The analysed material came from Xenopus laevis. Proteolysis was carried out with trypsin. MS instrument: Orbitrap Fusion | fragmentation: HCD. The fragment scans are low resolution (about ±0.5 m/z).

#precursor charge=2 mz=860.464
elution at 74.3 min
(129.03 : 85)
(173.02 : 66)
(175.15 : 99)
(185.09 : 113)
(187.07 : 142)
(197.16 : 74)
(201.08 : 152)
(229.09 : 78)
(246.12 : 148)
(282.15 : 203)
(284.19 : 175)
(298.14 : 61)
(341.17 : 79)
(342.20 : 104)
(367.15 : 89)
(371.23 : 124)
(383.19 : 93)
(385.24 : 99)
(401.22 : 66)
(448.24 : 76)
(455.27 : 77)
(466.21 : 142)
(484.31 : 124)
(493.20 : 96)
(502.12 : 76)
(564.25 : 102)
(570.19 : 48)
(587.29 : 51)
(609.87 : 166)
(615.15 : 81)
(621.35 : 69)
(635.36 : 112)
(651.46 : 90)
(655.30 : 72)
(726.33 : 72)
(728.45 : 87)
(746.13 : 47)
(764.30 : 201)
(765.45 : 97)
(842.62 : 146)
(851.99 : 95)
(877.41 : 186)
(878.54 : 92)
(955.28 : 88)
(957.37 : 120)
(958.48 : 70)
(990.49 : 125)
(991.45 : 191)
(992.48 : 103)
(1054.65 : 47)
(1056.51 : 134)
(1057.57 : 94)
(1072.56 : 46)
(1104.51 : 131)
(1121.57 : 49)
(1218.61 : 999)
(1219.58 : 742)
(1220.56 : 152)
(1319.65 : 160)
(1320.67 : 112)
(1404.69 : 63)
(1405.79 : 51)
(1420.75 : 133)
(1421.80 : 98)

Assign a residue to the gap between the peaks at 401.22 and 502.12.
Between the peaks lies a gap of 100.90, matching threonine (T), for which the residue mass is 101.05.

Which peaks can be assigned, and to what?
y5: 493.20
y6 +A: 564.25
y7 +A: 635.36
y8 +E: 764.30
y9 +I: 877.41
y10 +L: 990.49
y11 +M: 1121.57
y12 +P: 1218.61
y12²⁺: 609.87
y13 +T: 1319.65
y14 +T: 1420.75
b2 +VS: 187.07
b4 +LT: 401.22
b5 +T: 502.12
y1-H2O: 129.03
y11-NH3: 1104.51
y13-H2O²⁺: 651.46
b3-H2O: 282.15
b4-H2O: 383.19
b5-H2O: 484.31
y8+i: 765.45
y9+i: 878.54
y12+i: 1219.58
y13+i: 1320.67
y14+i: 1421.80

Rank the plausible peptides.
1. VSLTTPMLIEAASASTK: 99%